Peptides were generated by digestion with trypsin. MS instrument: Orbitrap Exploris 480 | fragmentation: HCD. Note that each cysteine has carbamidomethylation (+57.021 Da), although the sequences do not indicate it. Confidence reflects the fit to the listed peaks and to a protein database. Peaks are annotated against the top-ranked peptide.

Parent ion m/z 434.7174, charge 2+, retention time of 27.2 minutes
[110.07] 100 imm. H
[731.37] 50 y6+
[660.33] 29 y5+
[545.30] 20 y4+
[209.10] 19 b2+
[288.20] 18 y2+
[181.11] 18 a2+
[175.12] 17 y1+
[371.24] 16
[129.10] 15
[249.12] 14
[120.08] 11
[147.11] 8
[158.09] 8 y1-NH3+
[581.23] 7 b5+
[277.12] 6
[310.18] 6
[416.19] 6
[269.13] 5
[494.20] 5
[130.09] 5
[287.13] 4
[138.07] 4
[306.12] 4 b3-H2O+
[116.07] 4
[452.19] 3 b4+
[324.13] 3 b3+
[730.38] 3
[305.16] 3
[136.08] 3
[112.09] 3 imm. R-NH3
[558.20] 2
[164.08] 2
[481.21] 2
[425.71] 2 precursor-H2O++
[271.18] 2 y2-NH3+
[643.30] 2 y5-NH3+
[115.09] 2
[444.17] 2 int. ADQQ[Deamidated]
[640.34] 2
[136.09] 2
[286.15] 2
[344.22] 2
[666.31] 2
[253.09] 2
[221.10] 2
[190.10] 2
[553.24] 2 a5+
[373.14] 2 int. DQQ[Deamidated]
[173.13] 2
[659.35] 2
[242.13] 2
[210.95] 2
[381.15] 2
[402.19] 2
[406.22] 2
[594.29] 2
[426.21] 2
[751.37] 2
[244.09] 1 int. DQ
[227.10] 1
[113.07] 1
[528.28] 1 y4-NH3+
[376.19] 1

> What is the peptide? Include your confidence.
HADQQ[Deamidated]IR
Confidence: 98%

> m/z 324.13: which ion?
You are looking at b3+ at m/z 324.13, which corresponds to the first 3 residues (HAD), charge 1+.